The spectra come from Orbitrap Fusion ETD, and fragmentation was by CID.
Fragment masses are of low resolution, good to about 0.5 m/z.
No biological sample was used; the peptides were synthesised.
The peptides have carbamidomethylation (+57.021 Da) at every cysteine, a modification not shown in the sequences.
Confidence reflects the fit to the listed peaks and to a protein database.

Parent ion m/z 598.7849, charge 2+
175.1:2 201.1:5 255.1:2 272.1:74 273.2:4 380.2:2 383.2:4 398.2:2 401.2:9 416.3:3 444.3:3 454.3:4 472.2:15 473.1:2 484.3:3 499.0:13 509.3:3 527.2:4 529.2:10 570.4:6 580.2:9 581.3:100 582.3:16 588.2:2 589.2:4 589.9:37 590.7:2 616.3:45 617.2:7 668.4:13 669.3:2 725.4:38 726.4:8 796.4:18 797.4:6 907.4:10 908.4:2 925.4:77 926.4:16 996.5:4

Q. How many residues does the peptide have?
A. It contains 12 residues.

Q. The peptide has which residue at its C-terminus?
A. Residue: proline (P).

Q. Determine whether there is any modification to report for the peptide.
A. The answer is no.

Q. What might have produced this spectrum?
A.
1) AEAEAGSPRPDP, probability 0.99

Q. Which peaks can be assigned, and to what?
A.
484.3  y4
581.3  y5
668.4  y6
725.4  y7
796.4  y8
925.4  y9
996.5  y10
499.0  y10^2
201.1  b2
272.1  b3
401.2  b4
472.2  b5
529.2  b6
616.3  b7
907.4  y9-H2O
255.1  b3-NH3
383.2  b4-H2O
454.3  b5-H2O
444.3  a5
588.2  a7
589.9  prec-H2O^2
473.1  b5 13C
582.3  y5 13C
617.2  b7 13C
669.3  y6 13C
726.4  y7 13C
797.4  y8 13C
926.4  y9 13C

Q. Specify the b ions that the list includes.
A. b2, b3, b4, b5, b6 and b7.

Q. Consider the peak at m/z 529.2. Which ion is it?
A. That peak, m/z 529.2, is b6: the first 6 residues (AEAEAG), charge 1+.

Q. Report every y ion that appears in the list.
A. y4, y5, y6, y7, y8, y9 and y10.